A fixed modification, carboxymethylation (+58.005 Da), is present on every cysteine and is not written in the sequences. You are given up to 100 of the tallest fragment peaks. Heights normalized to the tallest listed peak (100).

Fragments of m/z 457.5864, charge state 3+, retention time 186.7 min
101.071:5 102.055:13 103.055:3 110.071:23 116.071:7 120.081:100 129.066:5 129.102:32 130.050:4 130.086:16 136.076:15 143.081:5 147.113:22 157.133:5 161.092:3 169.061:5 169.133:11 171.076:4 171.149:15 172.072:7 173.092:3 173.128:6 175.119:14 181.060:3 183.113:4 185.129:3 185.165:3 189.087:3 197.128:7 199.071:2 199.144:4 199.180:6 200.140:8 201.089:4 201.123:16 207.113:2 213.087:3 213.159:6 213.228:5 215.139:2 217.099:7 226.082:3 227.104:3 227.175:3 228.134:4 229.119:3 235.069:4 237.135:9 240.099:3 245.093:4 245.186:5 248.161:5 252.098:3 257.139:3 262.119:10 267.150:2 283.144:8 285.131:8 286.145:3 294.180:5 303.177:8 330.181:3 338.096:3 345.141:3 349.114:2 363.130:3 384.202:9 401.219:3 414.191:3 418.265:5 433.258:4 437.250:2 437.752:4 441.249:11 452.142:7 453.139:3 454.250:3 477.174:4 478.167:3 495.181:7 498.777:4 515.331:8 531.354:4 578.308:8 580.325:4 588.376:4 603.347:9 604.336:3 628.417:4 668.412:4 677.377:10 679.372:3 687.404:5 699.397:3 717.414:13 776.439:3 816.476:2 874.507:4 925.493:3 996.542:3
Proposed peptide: FNLAEQHLGLTK [confident]
Bonds covered: 7 of 11 | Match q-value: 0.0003 | Observed mass: 1369.737 Da | Cleavage: one end was not made by the enzyme | Stretches of unproven order: F1-N2, A4-Q6, G9-L10
Identified fragments: imm F = 120.081, y1-H2O = 129.102, imm H = 110.071, y1 = 147.113, y4-NH3(2+) = 201.123, y1-NH3 = 130.086, imm E = 102.055, b2 = 262.119, y2-NH3(2+) = 116.071, imm Q = 101.071, y4 = 418.265, y2 = 248.161, y6 = 668.412, b2-NH3 = 245.093, y5 = 531.354, y9(2+) = 498.777, y9 = 996.542, y8-H2O(2+) = 454.250

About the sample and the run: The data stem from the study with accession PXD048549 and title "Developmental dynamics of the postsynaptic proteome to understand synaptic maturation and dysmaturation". The study's record names Callithrix jacchus and Mus musculus. Recorded for this sample: health: normal; time: adult; extract: postsynaptic density fraction. Peptides were produced with trypsin as the protease. Instrument and fragmentation method: Q Exactive HF-X, HCD.